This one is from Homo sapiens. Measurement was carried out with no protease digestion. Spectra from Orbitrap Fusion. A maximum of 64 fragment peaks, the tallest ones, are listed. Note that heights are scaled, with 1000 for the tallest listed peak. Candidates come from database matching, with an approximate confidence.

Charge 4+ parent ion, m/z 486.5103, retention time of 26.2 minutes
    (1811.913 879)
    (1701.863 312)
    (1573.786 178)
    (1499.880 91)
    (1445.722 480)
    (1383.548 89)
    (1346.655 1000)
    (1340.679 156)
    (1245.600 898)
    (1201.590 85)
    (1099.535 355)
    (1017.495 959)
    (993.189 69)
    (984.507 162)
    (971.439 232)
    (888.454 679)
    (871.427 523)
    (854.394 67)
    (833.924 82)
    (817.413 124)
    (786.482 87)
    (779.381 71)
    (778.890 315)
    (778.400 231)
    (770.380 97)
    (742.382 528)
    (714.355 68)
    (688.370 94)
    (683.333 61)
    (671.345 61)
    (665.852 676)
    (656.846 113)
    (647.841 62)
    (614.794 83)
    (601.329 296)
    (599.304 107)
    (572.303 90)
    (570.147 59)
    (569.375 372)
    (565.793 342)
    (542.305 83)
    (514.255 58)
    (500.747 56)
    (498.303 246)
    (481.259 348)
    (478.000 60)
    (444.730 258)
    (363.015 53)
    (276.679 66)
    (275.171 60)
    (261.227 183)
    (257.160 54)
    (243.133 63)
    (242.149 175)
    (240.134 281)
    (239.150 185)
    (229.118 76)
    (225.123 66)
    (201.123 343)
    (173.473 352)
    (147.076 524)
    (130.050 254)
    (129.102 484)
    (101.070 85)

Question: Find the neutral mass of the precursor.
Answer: Mass (neutral) 1942.012 Da, computed as (m/z − 1.00728) × 4.

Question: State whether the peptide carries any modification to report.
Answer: No.

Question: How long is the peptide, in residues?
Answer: Number of residues: 16.

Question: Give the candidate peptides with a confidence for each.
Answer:
- LQKQVTDLEAEREQKQ - almost certain

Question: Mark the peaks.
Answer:
101.070 → immonium Q
130.050 → y1-NH3
147.076 → y1
201.123 → internal-VT
225.123 → b2-NH3
229.118 → internal-DL
242.149 → b2
243.133 → internal-LE
257.160 → y2-H2O
275.171 → y2
444.730 → y7++
498.303 → b4
514.255 → y4-H2O
542.305 → internal-REQK
565.793 → y9++
614.794 → y10-NH3++
671.345 → y5-NH3
688.370 → y5
714.355 → y12-H2O++
817.413 → y6
871.427 → y7-NH3
888.454 → y7
1017.495 → y8
1245.600 → y10
1346.655 → y11
1445.722 → y12
1573.786 → y13
1701.863 → y14
1811.913 → y15-H2O